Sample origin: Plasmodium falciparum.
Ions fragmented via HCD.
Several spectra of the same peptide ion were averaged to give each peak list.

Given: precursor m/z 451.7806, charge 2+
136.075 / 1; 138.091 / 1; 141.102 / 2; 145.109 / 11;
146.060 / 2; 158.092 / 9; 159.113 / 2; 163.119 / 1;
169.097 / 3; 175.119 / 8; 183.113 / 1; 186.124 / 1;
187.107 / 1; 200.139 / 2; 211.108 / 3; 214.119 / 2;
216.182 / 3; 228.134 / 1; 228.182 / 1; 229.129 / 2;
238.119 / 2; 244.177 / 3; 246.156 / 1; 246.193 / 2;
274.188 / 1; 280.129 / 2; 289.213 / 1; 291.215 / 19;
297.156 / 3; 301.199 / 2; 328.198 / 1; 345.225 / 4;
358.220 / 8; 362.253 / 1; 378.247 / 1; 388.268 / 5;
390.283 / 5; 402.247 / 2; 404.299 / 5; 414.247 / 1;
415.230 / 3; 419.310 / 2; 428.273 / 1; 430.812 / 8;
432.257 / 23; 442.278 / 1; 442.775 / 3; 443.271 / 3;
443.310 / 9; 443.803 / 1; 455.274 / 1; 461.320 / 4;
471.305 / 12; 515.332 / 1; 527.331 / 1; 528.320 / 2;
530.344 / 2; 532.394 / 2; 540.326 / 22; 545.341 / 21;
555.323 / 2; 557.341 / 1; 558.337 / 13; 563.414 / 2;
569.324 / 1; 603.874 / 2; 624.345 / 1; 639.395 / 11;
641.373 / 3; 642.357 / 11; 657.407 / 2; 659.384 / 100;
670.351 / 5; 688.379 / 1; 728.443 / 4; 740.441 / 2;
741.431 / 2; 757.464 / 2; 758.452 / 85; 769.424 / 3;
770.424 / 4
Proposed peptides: {"(+144.10)-VNLSVAR": 0.99}
PTMs: an iTRAQ 4-plex tag on the N-terminus
Formula: C36[13C]3H71N12[15N]O11
Share of listed intensity explained: 60%
Annotation: 659.384 = y6; 432.257 = y4; 540.326 = b4-H2O; 545.341 = y5; 558.337 = b4; 471.305 = b3; 145.109 = intact tag; 639.395 = b5-H2O; 642.357 = y6-NH3; 443.310 = a3; 158.092 = y1-NH3; 358.220 = b2; 175.119 = y1; 345.225 = y3; 728.443 = b6; 244.177 = b1; 442.775 = prec-H2O++; 443.271 = prec-NH3++; 641.373 = y6-H2O; 169.097 = internal SV-H2O; 415.230 = y4-NH3; 216.182 = a1; 229.129 = y2-NH3; 528.320 = y5-NH3; 530.344 = a4; 657.407 = b5; 159.113 = internal SV-CO; 200.139 = internal NL-CO; 246.156 = y2; 228.134 = internal NL; 187.107 = internal SV; 414.247 = y4-H2O; 328.198 = y3-NH3; 527.331 = y5-H2O